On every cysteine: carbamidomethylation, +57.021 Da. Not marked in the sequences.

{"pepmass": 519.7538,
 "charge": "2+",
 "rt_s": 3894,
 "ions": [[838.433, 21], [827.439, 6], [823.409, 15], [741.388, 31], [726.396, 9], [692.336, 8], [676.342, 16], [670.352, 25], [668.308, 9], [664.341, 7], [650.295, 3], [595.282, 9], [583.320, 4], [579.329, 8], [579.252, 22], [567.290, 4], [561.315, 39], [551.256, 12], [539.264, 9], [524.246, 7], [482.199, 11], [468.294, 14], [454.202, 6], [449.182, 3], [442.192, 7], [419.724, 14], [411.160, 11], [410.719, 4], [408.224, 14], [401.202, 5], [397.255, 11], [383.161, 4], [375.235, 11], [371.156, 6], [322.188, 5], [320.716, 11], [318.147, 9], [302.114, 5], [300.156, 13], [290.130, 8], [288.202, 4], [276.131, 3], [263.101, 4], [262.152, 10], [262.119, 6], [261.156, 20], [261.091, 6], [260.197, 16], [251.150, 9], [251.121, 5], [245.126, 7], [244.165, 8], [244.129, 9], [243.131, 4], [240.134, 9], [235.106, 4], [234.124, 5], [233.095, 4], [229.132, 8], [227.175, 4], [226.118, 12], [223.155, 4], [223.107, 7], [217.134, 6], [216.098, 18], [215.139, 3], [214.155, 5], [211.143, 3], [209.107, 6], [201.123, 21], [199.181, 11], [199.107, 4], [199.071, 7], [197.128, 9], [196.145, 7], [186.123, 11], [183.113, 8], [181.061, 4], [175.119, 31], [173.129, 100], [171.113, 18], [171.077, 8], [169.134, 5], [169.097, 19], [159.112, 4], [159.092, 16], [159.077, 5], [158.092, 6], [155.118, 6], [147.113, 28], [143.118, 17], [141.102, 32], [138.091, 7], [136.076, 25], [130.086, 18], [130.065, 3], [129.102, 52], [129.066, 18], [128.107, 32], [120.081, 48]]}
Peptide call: TNFDWLSR
Estimated probability: 0.99
Elemental formula: C47H67N13O14
Bond coverage: 6 of 7
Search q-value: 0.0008
Order not fixed by the main ion series: T1-N2
Labelled peaks:
* 120.081 = imm F
* 158.092 = y_1-NH3
* 159.092 = imm W
* 175.119 = y_1
* 199.071 = b_2-NH3
* 216.098 = b_2
* 245.126 = y_2-NH3
* 262.152 = y_2
* 375.235 = y_3
* 561.315 = y_4
* 676.342 = y_5
* 823.409 = y_6

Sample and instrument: The sample was prepared from Treponema denticola ATCC 35405. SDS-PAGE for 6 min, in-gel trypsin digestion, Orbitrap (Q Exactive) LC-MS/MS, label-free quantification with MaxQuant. Recorded for this sample: strain: ATCC 35405. Digested with trypsin. The instrument used was Q Exactive.